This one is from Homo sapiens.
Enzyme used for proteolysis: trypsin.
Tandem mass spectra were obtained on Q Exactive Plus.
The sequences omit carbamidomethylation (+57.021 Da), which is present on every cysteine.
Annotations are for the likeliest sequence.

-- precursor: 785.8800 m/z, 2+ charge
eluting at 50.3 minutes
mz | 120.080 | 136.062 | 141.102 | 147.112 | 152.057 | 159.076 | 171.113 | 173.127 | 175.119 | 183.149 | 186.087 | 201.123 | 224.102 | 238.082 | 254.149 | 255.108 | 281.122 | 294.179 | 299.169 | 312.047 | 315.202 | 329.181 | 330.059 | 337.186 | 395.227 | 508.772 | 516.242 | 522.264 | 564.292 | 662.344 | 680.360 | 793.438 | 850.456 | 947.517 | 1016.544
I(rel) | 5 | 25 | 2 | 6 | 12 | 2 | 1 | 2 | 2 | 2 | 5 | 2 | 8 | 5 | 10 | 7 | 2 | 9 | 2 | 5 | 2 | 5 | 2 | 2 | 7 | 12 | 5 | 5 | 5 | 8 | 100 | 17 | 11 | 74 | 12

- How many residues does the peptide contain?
  Length: 15 residues.

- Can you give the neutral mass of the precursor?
  Computed: 1569.745 Da. Method: (m/z − 1.00728) × 2.

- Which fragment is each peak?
  147.112 [y1] | 294.179 [y2] | 395.227 [y3] | 680.360 [y6] | 793.438 [y7] | 850.456 [y8] | 947.517 [y9] | 159.076 [b2] | 329.181 [b4] | 662.344 [y6-H2O] | 1016.544 [y10-H3PO4] | 508.772 [y10-H3PO4++] | 254.149 [b3-H2O] | 171.113 [int IG] | 173.127 [int SI-CO] | 186.087 [int GQ] | 201.123 [int SI] | 299.169 [int IGQ] | 120.080 [immonium F]

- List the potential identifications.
  ASIGQS[Phospho]PGLPSTTFK
P(correct): 99%
Next best: -

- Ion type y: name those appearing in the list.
  y1, y2, y3, y6, y7, y8 and y9.

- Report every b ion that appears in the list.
  b2 and b4.